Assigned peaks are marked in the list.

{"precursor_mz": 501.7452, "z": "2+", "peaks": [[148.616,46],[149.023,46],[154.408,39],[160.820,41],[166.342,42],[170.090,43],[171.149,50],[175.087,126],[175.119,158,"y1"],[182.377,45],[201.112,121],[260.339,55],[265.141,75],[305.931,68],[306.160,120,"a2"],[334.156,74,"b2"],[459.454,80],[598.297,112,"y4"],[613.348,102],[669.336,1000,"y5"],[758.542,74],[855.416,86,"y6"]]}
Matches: {"FWAFFER": "99%"}
Theoretical neutral mass: 1001.4759 Da
Precursor error: -0.1 ppm
Intensity explained: 60%
Bonds covered: 4 of 6
Protein match: Probable ATP-dependent RNA helicase DHX34 (Dhx34, Q9DBV3)

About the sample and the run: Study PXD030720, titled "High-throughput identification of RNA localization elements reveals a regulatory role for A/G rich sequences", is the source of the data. Species sampled: Mus musculus. Desthiobiotinylated in vitro transcribed RNA probes on streptavidin beads incubated with differentiated CAD or N2a cell lysate; eluates TCA-precipitated, microwave-assisted trypsin digestion; nanoAcquity UPLC with Q Exactive, HCD; MaxQuant label-free. Conditions of this sample: material: RNA pull-down eluate from differentiated neuronal cell lysate; extract: desthiobiotinylated RNA affinity purification. The proteins had been digested by trypsin. The instrument in this experiment was Q Exactive HF. The software merged each recognised isotope cluster into one peak at charge 1.